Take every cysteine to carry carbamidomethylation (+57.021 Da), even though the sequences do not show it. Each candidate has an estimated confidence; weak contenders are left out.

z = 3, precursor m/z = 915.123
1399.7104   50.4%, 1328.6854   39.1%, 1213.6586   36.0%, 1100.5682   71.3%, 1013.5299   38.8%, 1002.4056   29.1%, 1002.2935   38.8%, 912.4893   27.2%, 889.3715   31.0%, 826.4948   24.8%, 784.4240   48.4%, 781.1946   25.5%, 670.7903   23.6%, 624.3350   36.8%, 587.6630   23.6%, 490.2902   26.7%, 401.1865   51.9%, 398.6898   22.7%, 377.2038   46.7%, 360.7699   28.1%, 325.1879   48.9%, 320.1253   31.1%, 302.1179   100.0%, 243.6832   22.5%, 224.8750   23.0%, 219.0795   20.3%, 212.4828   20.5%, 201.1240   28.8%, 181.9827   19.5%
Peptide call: SMTVFDPEPVQLADLSTQFFLTEK
Est. probability: 0.90
Not ruled out: -
Modifications: none | Elemental formula: C125H191N27O40S | Intensity explained: 71% | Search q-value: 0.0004 | Protein's organism: Saccharomyces cerevisiae | Observed mass: 2742.347 Da | Order not fixed by the main ion series: S1-M2, V4-L12, T22-K24
Explained peaks: y3 377.2038; y4 490.2902; y6 784.4240; y7 912.4893; y8 1013.5299; y9 1100.5682; y10 1213.6586; y11 1328.6854; y12 1399.7104; b2 219.0795; b3 320.1253; b3-H2O 302.1179; b4-H2O 401.1865; b8-H2O 889.3715; int TV 201.1240; int PVQ 325.1879; int PVQLAD 624.3350

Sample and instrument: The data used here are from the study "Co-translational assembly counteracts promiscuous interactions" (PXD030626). The specimen is from Saccharomyces cerevisiae. Experimental condition: material: affinity pull-down eluate. Protein digestion was performed with trypsin. Acquisition was done on Orbitrap Fusion Lumos. Where isotope peaks gave a fragment's charge, it was converted to its singly charged m/z.